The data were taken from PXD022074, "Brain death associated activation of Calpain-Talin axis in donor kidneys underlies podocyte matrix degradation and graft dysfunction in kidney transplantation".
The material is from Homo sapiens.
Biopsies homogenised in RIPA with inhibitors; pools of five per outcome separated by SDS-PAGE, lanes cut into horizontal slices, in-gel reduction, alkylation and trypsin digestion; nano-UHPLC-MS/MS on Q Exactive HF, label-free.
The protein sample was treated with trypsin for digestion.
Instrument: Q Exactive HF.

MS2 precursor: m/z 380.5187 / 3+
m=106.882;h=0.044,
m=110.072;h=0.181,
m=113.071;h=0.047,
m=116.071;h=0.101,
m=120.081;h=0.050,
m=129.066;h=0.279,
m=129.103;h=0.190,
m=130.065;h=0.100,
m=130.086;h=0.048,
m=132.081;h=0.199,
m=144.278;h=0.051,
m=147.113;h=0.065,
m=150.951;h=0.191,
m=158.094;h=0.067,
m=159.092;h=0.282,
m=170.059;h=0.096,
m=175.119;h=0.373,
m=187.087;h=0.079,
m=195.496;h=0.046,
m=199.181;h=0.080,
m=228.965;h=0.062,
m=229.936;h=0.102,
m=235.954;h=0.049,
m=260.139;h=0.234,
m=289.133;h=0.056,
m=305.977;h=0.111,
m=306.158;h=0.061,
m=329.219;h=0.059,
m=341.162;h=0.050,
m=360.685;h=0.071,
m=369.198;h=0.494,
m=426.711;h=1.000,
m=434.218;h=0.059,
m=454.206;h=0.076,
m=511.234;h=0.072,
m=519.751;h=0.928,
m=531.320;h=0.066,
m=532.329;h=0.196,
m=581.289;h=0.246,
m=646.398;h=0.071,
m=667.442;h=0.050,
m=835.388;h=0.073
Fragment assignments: 175.12: y(1) +R, 306.16: y(2) +M, 434.22: y(3) +Q, 581.29: y(4) +F, 369.20: y(5)²⁺ +R, 426.71: y(6)²⁺ +D, 519.75: y(7)²⁺ +W, 158.09: y(1)-NH3, 289.13: y(2)-NH3, 360.69: y(5)-NH3²⁺, 835.39: y(6)-NH3, 511.23: y(7)-NH3²⁺, 260.14: a(2), 120.08: Imm-F, 159.09: Imm-W
Peptide matches:
  TWDRFQMR (0.99)
Mods: none; Elemental formula: C50H74N16O13S; Theoretical neutral mass: 1138.5342 Da; Mass error: +0.1 ppm; Protein: Small ribosomal subunit protein uS10 (RPS20, P60866); Taxon: Homo sapiens; Residues the ladder does not order: none